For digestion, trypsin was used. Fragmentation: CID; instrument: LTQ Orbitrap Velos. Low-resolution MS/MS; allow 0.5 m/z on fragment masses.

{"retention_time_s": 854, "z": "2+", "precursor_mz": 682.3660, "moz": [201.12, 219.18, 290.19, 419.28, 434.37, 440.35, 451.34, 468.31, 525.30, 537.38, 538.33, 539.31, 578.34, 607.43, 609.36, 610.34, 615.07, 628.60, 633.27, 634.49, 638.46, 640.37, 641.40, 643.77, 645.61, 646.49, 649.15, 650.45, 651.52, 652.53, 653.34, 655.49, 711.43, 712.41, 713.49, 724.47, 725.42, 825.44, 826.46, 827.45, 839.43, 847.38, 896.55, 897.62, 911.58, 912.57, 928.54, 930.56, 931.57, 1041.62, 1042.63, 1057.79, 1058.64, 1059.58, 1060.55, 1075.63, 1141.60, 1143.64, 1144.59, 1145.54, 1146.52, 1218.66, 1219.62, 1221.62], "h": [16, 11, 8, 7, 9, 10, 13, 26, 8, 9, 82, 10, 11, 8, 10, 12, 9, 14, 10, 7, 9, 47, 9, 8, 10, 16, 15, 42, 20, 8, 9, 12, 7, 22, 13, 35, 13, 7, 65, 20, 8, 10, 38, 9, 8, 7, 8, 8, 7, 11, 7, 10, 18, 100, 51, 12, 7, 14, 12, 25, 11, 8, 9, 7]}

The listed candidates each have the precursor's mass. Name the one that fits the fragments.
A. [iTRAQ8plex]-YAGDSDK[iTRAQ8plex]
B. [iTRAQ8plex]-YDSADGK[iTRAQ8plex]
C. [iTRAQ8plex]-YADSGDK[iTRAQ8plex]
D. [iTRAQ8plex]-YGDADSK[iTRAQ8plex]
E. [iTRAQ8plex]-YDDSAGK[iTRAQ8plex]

Candidate D.

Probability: 0.99
Interpreted peaks: 434.37 = y1-NH3, 440.35 = a1, 451.34 = y1, 468.31 = b1, 525.30 = b2, 538.33 = y2, 539.31 = y2 M+1, 640.37 = b3, 641.40 = b3 M+1, 653.34 = y3, 711.43 = b4, 724.47 = y4, 725.42 = y4 M+1, 826.46 = b5, 827.45 = b5 M+1, 839.43 = y5, 896.55 = y6, 897.62 = y6 M+1